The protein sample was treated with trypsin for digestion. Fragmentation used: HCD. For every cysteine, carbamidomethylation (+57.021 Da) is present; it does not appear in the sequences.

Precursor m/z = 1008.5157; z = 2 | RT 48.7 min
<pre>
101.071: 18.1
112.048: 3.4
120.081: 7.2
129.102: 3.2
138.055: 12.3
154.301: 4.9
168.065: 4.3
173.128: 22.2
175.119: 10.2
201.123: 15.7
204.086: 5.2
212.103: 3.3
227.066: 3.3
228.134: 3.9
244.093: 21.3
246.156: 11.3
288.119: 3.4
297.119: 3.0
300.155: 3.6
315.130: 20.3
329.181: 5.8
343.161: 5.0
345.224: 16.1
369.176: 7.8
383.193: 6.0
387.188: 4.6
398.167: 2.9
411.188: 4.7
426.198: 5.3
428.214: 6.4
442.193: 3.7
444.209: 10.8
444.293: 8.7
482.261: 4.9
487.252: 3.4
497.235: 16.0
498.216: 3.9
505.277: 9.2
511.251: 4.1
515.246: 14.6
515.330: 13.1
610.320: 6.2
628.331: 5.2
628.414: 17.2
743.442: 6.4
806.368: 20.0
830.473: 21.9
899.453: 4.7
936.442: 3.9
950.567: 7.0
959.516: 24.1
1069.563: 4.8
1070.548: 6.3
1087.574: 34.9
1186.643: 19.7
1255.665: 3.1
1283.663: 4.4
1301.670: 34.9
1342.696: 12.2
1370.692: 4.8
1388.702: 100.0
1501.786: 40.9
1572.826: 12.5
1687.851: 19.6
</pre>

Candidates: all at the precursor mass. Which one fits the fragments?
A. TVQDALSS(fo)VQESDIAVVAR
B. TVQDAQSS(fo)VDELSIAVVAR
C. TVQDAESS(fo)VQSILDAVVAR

Which one? A, TVQDALSS(fo)VQESDIAVVAR. Ion types: b and y; matched: 21 for A, 13 for B and 13 for C.

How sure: 0.90
Marked peaks:
  101.071 Imm-Q
  173.128 a2
  175.119 y1
  201.123 b2
  228.134 int(VQ)
  244.093 int(QD)
  246.156 y2
  300.155 int(DAL)
  315.130 int(QDA)
  329.181 b3
  343.161 int(VQD)
  345.224 y3
  387.188 int(DALS)
  426.198 b4-H2O
  428.214 int(QDAL)
  444.209 b4
  444.293 y4
  487.252 a5
  497.235 b5-H2O
  498.216 b5-NH3
  515.246 b5
  515.330 y5
  610.320 b6-H2O
  628.331 b6
  628.414 y6
  743.442 y7
  830.473 y8
  899.453 y17-H2O++
  959.516 y9
  1069.563 y10-H2O
  1070.548 y10-NH3
  1087.574 y10
  1186.643 y11
  1283.663 y12-H2O
  1301.670 y12
  1370.692 y13-H2O
  1388.702 y13
  1501.786 y14
  1572.826 y15
  1687.851 y16